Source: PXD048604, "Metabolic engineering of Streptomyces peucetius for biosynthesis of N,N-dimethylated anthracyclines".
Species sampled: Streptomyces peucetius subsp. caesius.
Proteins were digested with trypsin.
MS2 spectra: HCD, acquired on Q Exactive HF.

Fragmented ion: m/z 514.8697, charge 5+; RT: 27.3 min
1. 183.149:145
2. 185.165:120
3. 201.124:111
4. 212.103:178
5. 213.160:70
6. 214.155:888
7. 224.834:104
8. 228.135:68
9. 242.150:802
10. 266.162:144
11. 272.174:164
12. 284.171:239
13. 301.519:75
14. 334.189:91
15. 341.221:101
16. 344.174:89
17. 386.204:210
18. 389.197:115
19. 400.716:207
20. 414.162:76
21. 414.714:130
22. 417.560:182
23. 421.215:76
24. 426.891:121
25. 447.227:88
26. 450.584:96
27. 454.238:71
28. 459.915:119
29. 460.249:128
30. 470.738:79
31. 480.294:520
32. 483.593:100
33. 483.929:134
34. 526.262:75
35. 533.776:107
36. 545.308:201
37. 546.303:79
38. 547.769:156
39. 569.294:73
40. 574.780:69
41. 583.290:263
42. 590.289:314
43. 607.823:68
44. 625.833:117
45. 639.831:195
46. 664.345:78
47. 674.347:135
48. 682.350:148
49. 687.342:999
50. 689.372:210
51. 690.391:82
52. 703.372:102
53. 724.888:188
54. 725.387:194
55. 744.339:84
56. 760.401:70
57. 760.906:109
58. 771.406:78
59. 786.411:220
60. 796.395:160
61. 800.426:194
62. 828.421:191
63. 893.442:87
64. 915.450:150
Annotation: VAA internal (242.150); y2-H2O (266.162); y2 (284.171); PVH internal (334.189); b11+++ (389.197); PNSD internal (414.162); b12+++ (426.891); y8++ (447.227); b13+++ (459.915); b13+++ isotope (460.249); y4 (480.294); b14+++ (483.593); b14+++ isotope (483.929); y10++ (526.262); b10++ (547.769); b11-NH3++ (574.780); b11++ (583.290); b12++ (639.831); y6-H2O (664.345); y6 (682.350); b13++ (689.372); y14++ (703.372); b14++ (724.888); b15++ (760.401); b15++ isotope (760.906); y7 (796.395); y8 (893.442)
Peptide call: KITAYHEGGHALVAAASPNSDPVHK (90%)
Mods: none | Molecular formula: C113H176N34O35 | Matched intensity: 42% | Bond coverage: 11 of 24 | From protein: ATP-dependent zinc metalloprotease FtsH (ftsH, A0ABY6I9C2) | Neutral mass: 2569.312 Da
Likely also present: GVAPISEAAGR (2+, m/z 514.28): b3 (228.135); y6 (590.289); b8 (725.387); y8 (800.426)